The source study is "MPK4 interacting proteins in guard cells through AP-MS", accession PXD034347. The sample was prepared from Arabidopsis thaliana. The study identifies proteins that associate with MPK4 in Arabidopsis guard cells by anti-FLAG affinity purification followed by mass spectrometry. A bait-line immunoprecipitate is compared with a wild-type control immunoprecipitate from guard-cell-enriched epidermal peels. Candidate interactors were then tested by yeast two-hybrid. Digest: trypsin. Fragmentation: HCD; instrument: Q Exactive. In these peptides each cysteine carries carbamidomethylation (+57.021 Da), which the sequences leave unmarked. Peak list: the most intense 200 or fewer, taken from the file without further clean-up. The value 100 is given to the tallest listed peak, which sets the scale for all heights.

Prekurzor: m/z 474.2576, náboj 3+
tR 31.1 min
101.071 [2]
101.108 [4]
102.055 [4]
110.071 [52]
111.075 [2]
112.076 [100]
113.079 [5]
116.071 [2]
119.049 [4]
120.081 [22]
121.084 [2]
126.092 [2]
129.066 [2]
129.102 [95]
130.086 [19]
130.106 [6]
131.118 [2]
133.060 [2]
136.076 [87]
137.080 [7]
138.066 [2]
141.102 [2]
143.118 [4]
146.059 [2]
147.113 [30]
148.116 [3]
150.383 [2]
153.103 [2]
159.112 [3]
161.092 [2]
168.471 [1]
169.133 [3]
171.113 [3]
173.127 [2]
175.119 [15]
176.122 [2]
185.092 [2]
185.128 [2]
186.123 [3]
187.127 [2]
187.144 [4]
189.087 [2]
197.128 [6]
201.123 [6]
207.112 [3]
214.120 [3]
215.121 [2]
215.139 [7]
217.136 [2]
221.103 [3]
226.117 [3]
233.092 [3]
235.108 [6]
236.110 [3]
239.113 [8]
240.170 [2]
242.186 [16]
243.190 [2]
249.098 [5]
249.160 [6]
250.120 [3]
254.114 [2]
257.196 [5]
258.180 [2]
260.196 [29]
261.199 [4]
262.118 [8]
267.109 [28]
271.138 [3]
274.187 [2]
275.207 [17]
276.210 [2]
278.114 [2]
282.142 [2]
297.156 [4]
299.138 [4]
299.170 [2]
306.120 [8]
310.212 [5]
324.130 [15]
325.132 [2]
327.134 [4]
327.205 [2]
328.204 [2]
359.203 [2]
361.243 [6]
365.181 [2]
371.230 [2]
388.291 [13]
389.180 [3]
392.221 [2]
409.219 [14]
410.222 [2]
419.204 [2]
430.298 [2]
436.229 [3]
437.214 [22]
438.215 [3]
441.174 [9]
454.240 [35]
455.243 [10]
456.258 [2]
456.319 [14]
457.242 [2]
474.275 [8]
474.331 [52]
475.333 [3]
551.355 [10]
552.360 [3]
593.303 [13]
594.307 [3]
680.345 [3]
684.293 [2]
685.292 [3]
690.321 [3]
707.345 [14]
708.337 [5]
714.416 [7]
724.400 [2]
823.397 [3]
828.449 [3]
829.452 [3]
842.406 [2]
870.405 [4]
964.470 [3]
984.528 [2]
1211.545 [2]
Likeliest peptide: HEGLK[Formyl]NYYLKK
Reliability: 90%
Other possibilities: nothing close
Chemical formula: C66H101N17O18 | Matched intensity: 50% | Cleavages seen: 9 of 10 | Observed mass: 1419.751 Da
Assignments:
ion	m/z
Imm-K	101.11
Imm-E	102.06
Imm-H	110.07
Imm-H isotope	111.08
y1-H2O	129.10
y1-NH3	130.09
y1-H2O isotope	130.11
Imm-Y	136.08
Imm-Y isotope	137.08
y1	147.11
y1 isotope	148.12
a2	239.11
b2-H2O	249.10
y2-H2O	257.20
y2-NH3	258.18
b2	267.11
y2	275.21
y2 isotope	276.21
b5 2+	297.16
b3-H2O	306.12
b3	324.13
b3 isotope	325.13
GLK[Formyl] internal	327.21
y3	388.29
a4	409.22
a4 isotope	410.22
b4-H2O	419.20
b4	437.21
b4 isotope	438.22
NYY internal	441.17
y4	551.36
y4 isotope	552.36
b5	593.30
b5 isotope	594.31
b6-NH3	690.32
b6	707.35
y5	714.42
b7	870.41